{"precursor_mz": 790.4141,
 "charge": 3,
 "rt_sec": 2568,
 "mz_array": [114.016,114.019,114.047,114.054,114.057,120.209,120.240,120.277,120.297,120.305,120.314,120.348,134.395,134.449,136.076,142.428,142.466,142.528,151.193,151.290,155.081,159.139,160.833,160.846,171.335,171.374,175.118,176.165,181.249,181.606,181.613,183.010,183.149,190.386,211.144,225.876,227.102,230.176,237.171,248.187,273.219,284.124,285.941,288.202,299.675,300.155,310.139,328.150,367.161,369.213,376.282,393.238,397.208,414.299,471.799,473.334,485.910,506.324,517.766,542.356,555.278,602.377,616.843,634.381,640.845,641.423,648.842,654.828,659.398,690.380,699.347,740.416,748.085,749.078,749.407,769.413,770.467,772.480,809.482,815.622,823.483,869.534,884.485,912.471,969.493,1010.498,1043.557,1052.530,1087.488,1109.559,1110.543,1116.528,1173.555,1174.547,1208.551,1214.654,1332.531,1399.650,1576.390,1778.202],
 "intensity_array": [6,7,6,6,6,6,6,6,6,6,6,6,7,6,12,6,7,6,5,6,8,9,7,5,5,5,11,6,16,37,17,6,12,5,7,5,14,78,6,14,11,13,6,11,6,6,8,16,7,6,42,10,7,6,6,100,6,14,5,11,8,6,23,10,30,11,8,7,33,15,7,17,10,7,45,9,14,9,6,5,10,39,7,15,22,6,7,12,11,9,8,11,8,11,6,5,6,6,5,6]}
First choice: [TMT6plex]-YLQDYGM[Oxidation]GPETPLGEPK[TMT6plex]
Conf.: 99%
Formula: C101[13C]8H167N21[15N]2O33S
Error: +7.5 ppm
Explained intensity: 36%
Backbone bonds with an ion: 15 of 16
Protein: Fumarate reductase flavoprotein subunit (frdA, P00363)
Protein's organism: Escherichia coli
Fragment assignments:
- y2, 473.334
- b4, 749.407
- y1, 376.282
- y6, 869.534
- y4, 659.398
- b6, 969.493
- b5, 912.471
- b2, 506.324
- Imm-Y, 136.076
- b7-CH4SO, 1052.530
- b7, 1116.528
- b1, 393.238
- b3, 634.381
- y5, 772.480
- b8-CH4SO, 1109.559
- b8, 1173.555
- int(PLGE), 397.208
- a5, 884.485
- b10, 1399.650
- y3, 602.377
- y2²⁺, 237.171

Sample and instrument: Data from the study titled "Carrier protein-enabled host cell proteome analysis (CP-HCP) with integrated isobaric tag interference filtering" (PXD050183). The sample originates from Escherichia coli. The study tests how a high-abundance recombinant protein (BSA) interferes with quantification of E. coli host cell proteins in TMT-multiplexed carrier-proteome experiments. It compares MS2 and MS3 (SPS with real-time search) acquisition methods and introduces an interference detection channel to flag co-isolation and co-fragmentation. Conditions of this sample: strain: DH5-alpha; material: cell lysate digest; medium: LB broth. Digestion was done with trypsin. Instrument: Orbitrap Fusion, HCD.